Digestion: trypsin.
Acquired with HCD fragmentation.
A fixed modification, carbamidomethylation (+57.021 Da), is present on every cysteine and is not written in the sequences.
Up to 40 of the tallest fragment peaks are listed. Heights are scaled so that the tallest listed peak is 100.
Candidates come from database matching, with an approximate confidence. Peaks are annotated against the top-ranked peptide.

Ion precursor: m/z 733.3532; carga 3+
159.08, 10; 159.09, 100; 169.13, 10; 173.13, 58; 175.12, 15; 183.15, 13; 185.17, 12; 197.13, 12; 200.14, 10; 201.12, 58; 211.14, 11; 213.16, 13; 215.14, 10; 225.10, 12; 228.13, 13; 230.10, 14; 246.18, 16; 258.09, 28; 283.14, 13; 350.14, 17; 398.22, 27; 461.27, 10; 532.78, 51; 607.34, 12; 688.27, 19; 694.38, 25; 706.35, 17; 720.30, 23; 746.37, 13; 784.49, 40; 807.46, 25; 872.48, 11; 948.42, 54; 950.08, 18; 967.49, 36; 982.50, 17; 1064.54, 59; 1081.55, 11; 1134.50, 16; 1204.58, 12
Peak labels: {"159.09": "imm. W", "1064.54": "y9", "173.13": "y3²⁺", "201.12": "internal LS", "948.42": "b8", "532.78": "y9²⁺", "967.49": "y8", "258.09": "internal PC", "398.22": "b3", "807.46": "y7", "694.38": "y6", "720.30": "internal PCLSFD", "350.14": "internal SFD", "1134.50": "b9", "246.18": "y2", "230.10": "internal PC-CO", "746.37": "b6", "607.34": "y5", "225.10": "internal HS"}
Assignment: LFHSFNSDWPCLSFDVVK
Match confidence: 99%
Runners-up: none in contention
Matched intensity: 68%
Bond coverage: 10 of 17
Observed mass: 2197.038 Da